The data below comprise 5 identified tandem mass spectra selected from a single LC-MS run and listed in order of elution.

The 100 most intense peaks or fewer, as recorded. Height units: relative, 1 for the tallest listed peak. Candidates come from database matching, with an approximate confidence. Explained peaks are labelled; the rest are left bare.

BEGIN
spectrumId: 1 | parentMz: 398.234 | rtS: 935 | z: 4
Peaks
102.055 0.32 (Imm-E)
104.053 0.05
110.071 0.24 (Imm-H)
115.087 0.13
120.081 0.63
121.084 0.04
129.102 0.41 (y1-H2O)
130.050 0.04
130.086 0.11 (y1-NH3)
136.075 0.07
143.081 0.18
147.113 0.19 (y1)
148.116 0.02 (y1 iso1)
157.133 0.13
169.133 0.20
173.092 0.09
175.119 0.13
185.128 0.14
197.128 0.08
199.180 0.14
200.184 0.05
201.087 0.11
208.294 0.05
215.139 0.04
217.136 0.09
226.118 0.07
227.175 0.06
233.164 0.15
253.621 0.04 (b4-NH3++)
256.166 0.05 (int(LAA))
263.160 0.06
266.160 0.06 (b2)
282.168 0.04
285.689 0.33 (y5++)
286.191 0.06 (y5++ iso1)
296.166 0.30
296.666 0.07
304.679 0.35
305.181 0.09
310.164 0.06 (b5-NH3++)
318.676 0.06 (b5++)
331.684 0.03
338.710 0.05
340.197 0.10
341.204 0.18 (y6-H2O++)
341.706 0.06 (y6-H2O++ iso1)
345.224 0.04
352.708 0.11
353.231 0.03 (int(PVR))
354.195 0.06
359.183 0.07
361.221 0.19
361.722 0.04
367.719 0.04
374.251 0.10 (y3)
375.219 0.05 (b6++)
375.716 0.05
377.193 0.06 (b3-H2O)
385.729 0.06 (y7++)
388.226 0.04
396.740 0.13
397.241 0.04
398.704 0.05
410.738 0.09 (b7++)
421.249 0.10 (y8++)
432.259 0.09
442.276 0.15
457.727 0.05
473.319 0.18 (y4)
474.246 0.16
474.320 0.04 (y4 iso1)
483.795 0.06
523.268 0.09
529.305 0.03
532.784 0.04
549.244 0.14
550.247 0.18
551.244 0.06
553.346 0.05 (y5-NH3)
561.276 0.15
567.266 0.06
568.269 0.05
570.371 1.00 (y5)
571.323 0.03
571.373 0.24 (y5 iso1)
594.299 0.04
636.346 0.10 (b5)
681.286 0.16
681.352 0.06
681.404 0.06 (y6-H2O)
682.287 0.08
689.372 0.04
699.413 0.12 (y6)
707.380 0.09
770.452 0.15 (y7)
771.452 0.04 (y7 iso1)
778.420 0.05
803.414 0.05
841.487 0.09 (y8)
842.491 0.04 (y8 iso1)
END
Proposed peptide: HKEQLLAAEPVRAK
Match probability: 0.99
Molecular formula: C70H120N22O20; From protein: UBX domain-containing protein 6 (UBXN6, Q9BZV1)

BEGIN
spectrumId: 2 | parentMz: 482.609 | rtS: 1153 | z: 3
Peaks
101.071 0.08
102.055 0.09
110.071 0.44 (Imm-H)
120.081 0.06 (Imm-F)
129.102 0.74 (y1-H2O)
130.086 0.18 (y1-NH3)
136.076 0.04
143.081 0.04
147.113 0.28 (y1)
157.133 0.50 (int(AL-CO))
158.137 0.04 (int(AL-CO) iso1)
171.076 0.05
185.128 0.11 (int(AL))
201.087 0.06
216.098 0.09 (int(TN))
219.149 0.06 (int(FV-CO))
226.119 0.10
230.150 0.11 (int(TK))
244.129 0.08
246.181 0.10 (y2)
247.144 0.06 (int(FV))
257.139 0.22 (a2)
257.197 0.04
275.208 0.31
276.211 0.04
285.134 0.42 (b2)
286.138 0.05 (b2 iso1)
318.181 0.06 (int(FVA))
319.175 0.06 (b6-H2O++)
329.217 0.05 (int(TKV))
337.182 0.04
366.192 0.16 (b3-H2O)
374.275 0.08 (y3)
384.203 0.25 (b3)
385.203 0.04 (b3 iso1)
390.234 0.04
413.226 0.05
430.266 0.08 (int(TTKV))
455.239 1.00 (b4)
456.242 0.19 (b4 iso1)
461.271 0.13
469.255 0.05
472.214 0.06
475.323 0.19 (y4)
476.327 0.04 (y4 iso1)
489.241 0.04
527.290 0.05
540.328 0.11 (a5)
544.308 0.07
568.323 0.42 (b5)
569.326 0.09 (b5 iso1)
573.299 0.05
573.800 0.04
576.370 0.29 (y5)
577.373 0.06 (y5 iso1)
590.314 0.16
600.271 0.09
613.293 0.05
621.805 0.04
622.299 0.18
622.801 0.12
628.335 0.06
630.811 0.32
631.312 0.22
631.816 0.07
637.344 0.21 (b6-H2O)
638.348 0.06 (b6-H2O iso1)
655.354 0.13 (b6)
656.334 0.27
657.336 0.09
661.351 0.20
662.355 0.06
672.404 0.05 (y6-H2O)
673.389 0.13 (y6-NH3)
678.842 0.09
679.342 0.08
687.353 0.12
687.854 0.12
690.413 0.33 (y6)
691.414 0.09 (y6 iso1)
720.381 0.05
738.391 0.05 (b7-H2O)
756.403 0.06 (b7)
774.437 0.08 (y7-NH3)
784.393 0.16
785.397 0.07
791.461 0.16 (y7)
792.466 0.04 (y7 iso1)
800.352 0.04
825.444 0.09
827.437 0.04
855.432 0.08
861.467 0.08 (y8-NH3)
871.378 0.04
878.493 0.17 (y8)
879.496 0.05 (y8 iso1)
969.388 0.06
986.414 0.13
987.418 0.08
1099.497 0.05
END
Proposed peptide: HFVALSTNTTKVK
Match probability: 0.99
Molecular formula: C65H108N18O19; From protein: Glucose-6-phosphate isomerase (GPI, P06744)

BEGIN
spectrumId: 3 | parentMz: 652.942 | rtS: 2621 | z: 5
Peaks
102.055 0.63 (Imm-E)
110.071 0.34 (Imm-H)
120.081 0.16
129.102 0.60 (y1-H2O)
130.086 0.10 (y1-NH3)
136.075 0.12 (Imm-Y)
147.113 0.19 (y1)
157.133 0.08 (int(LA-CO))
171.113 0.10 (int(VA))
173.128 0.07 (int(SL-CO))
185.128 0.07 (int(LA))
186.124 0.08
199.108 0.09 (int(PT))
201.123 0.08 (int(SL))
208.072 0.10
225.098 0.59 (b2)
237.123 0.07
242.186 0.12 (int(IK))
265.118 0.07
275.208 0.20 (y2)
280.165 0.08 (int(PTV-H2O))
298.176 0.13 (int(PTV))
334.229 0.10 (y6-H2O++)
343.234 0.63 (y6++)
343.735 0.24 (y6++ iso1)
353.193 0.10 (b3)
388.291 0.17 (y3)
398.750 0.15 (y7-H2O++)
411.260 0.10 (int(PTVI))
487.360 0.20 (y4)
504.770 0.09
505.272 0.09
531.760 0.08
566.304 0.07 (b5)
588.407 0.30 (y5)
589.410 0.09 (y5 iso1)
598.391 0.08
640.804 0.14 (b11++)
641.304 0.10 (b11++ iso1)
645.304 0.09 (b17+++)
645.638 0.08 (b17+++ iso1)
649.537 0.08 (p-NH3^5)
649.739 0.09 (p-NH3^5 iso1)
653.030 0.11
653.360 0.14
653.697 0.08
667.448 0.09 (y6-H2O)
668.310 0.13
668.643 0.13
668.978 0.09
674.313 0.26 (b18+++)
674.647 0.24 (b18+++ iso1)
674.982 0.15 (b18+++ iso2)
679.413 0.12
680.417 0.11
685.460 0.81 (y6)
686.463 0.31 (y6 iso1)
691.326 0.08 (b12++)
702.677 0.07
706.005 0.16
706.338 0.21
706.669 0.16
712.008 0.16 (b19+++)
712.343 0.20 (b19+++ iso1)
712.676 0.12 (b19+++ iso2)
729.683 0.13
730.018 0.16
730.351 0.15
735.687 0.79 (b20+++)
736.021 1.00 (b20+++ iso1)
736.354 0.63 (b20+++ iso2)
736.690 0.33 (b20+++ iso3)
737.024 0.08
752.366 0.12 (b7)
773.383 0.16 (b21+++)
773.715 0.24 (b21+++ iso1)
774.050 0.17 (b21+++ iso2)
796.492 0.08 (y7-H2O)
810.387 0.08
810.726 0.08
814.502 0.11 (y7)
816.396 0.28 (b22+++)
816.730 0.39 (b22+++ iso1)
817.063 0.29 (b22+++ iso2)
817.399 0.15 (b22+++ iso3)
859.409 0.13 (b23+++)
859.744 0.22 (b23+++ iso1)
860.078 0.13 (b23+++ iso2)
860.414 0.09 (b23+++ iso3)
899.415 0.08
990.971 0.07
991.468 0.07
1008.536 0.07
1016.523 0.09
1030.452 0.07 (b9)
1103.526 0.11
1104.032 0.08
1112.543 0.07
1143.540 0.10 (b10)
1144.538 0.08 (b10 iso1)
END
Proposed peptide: SHKNVADDYIHTAAC(cam)LHSLALEEPTVIKK
Match probability: 0.99
Molecular formula: C143H230N40O45S; From protein: Sorting nexin-5 (SNX5, Q9Y5X3)

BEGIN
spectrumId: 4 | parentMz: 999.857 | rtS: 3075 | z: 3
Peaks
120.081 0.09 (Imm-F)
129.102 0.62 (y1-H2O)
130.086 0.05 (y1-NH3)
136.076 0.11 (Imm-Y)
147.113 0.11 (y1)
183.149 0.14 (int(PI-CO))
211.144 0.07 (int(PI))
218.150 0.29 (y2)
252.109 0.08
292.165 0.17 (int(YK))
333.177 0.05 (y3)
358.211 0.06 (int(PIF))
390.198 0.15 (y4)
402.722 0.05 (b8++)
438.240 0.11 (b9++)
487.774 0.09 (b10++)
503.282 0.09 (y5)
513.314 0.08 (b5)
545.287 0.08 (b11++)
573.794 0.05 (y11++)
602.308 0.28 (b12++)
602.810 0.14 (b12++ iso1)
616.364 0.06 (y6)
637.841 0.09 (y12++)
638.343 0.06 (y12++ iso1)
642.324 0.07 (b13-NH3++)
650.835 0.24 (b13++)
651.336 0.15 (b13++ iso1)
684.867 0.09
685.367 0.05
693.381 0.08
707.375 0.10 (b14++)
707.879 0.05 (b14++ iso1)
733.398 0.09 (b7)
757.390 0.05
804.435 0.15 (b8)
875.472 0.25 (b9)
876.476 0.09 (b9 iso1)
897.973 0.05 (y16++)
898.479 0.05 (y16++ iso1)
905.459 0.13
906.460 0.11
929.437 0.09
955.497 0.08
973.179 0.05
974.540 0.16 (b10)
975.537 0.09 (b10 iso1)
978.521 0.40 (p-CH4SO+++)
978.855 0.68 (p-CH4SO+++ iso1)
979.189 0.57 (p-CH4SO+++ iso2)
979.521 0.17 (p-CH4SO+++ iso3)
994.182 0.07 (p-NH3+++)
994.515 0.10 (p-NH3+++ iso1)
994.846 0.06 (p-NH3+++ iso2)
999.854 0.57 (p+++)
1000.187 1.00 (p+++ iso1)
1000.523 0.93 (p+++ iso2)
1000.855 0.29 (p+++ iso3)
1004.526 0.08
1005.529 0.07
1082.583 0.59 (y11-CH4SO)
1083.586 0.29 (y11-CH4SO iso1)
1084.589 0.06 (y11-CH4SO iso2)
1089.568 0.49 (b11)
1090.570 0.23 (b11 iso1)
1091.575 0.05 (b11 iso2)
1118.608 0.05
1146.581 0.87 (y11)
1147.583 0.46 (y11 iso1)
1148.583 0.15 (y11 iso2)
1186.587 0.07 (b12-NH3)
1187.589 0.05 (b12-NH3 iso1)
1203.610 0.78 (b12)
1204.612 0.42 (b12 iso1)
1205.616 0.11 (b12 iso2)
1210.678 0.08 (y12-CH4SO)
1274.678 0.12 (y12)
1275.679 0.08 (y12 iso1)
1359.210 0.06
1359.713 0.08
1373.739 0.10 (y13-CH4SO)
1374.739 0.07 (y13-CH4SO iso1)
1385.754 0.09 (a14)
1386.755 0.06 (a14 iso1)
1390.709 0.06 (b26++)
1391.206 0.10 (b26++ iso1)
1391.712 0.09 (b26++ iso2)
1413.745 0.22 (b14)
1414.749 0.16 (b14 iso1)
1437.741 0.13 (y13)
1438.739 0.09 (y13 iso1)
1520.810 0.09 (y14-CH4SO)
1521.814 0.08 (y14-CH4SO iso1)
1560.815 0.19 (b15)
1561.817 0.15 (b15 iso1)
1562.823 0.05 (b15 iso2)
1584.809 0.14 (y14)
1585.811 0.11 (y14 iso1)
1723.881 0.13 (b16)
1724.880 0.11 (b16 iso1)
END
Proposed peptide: RSLGVGYAAVDNPIFYKPNTAM(ox)LLGDAK
Match probability: 0.99
Molecular formula: C135H213N35O40S; From protein: NAD(P) transhydrogenase, mitochondrial (NNT, Q13423)

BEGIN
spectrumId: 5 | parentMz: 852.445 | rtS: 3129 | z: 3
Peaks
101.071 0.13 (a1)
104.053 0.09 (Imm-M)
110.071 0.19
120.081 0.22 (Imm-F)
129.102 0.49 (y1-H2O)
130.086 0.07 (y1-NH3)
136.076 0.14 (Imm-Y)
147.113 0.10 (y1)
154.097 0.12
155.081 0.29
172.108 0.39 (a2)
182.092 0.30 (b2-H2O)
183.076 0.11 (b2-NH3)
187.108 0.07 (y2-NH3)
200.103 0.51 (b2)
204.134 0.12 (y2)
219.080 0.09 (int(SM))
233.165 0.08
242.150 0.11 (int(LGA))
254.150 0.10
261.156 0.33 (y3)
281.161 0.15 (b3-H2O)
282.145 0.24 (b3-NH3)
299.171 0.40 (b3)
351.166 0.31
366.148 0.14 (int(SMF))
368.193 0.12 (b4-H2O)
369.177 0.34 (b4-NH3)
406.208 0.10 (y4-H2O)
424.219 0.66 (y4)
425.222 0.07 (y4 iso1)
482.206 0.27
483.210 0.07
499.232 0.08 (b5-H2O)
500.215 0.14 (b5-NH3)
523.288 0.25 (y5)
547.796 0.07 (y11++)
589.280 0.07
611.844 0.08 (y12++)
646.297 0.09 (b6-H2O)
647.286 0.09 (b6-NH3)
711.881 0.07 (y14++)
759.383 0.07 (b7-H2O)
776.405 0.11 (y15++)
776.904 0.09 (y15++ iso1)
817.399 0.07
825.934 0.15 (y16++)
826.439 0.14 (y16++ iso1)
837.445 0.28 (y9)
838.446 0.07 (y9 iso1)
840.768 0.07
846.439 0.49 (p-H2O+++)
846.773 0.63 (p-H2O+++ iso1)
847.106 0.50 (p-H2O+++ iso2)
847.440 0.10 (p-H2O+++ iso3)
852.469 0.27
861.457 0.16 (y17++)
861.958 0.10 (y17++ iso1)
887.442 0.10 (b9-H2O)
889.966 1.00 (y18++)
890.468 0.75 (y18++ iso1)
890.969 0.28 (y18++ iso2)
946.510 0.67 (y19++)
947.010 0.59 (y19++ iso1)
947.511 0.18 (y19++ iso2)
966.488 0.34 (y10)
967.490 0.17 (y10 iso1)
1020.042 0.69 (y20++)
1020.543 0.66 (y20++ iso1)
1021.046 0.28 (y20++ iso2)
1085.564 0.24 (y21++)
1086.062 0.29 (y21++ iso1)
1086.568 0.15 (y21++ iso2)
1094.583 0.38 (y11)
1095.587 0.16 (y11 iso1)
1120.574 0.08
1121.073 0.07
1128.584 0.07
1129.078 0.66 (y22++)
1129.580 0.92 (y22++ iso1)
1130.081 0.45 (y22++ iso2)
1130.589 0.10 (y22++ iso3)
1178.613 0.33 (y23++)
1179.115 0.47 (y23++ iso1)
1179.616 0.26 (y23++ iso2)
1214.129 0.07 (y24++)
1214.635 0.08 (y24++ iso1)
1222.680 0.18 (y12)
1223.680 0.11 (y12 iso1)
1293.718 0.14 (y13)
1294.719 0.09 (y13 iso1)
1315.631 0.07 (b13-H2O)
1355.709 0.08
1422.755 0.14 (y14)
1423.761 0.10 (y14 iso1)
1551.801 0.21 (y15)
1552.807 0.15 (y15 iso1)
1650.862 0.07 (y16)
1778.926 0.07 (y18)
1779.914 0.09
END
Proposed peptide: QAVSMFLGAVEEAKKEGGTVVYGGK
Match probability: 0.99
Molecular formula: C113H183N29O36S; From protein: Alpha-aminoadipic semialdehyde dehydrogenase (ALDH7A1, P49419)

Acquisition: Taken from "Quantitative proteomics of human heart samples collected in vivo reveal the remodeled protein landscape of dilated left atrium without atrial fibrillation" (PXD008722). The specimen is from Homo sapiens. Recorded for this sample: material: right atrium biopsy; clinical group: mitral valve regurgitation; fraction: 5. Digestion protease: trypsin. How were the spectra acquired? On Q Exactive, using HCD.